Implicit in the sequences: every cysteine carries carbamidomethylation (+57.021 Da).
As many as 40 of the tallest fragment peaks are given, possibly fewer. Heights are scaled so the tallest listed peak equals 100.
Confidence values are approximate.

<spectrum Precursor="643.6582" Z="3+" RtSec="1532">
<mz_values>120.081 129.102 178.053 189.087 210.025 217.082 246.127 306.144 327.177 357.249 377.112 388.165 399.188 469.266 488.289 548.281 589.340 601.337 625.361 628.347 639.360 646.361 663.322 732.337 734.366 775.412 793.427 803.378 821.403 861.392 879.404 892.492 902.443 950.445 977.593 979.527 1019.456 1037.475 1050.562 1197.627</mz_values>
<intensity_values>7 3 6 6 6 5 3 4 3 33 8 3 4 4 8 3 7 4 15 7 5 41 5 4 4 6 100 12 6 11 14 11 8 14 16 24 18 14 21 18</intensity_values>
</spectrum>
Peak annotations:
357.249	y3
488.289	y4
589.340	y5
646.361	y6
793.427	y7
892.492	y8
979.527	y9
1050.562	y10
1197.627	y11
217.082	b2
377.112	b3
732.337	b6
879.404	b7
950.445	b8
1037.475	b9
129.102	y1-18
628.347	y6-18
775.412	y7-18
861.392	b7-18
1019.456	b9-18
189.087	a2
306.144	internal FAS
388.165	internal CIN
120.081	immonium F
Likeliest peptide: SECINKFASVFGTMPLK
Est. probability: 99%
Other possibilities: n/a
Mods: only the fixed ones
Calculated monoisotopic mass: 1927.9536 Da
Error: -0.4 ppm
Share of listed intensity explained: 79%
Backbone bonds with an ion: 11 of 16
Species: Homo sapiens
Residues whose order the peaks leave open: S1-E2, I4-K6, P15-K17

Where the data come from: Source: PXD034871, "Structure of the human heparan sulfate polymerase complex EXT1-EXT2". Sample source (organism): Homo sapiens. The sample: strain: FreeStyle 293-F; material: purified recombinant protein complex (EXT1-EXT2); genotype: co-expression of N-terminally truncated EXT1 and EXT2 (His-tagged, secreted); extract: in-gel trypsin digest. The peptides come from proteins digested with trypsin. The measurements were made on Q Exactive.